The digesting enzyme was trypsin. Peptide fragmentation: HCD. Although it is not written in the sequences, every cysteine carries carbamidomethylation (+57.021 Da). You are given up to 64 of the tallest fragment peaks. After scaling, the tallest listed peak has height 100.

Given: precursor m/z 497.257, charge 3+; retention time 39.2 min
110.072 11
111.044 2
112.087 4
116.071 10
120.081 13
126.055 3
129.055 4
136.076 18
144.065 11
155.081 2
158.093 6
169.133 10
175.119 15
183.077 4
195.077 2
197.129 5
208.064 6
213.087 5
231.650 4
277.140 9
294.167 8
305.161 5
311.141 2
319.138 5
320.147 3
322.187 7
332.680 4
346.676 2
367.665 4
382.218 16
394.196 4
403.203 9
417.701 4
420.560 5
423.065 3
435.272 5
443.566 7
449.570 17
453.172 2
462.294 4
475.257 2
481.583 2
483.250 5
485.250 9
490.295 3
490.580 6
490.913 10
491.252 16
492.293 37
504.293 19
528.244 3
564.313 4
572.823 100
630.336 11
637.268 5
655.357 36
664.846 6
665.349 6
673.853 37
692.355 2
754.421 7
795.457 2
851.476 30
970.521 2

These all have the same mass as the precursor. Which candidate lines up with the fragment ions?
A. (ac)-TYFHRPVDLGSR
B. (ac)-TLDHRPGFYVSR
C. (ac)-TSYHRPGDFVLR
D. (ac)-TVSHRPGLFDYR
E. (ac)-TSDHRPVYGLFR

E
Matched ions (b and y): 3 for A, 4 for B, 4 for C, 3 for D and 14 for E.

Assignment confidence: 99%
Assignments:
175.119: y1 +R
322.187: y2 +F
435.272: y3 +L
492.293: y4 +G
655.357: y5 +Y
754.421: y6 +V
851.476: y7 +P
504.293: y8^2 +R
572.823: y9^2 +H
382.218: y9^3
630.336: y10^2 +D
420.560: y10^3
673.853: y11^2 +S
449.570: y11^3
144.065: b1 +(ac)-T
320.147: b5^2
528.244: b9^2
158.093: y1-NH3
305.161: y2-NH3
564.313: y9-NH3^2
664.846: y11-H2O^2
213.087: b2-H2O
311.141: b5-H2O^2
116.071: a1
491.252: p-H2O^3
169.133: int. PV-CO
197.129: int. PV
294.167: int. HR
110.072: imm. H
112.087: imm. R-NH3
120.081: imm. F
136.076: imm. Y
665.349: y11-H2O^2+i